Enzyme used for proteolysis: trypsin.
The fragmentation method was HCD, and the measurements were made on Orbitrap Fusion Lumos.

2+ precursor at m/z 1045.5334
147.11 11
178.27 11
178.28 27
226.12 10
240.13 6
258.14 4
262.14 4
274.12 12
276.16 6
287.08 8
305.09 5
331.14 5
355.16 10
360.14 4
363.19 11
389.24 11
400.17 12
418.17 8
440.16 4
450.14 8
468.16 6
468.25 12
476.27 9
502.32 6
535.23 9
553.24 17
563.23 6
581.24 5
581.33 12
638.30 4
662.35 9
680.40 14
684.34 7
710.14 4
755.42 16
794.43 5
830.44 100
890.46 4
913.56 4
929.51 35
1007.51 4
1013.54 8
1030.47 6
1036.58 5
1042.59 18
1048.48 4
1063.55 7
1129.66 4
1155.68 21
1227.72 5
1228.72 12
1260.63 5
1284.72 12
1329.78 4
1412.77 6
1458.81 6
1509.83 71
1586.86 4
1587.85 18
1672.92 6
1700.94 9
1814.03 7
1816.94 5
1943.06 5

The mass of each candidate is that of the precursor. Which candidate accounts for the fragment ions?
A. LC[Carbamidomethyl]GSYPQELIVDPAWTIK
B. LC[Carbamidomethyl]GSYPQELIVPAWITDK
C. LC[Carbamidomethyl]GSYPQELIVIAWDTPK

It is B, LC[Carbamidomethyl]GSYPQELIVPAWITDK. How many b and y ions does each candidate match? 17 for A, 20 for B and 17 for C.

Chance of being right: 99%
Marked peaks: y1 at 147.11, y2 at 262.14, y3 at 363.19, y4 at 476.27, y5 at 662.35, y7 at 830.44, y8 at 929.51, y9 at 1042.59, y10 at 1155.68, y11 at 1284.72, y12 at 1412.77, y13 at 1509.83, y13^2 at 755.42, y16 at 1816.94, b2 at 274.12, b3 at 331.14, b4 at 418.17, b5 at 581.24, b9 at 1048.48, b11 at 1260.63, b4-H2O at 400.17, b5-H2O at 563.23, b9-H2O at 1030.47, a5 at 553.24, int. PQ at 226.12, int. C[Carbamidomethyl]GS-H2O at 287.08, int. C[Carbamidomethyl]GS at 305.09, int. PQE at 355.16, int. C[Carbamidomethyl]GSY at 468.16, int. PQEL at 468.25, int. PQELI at 581.33, int. PQELIV at 680.40, int. PAWITD at 684.34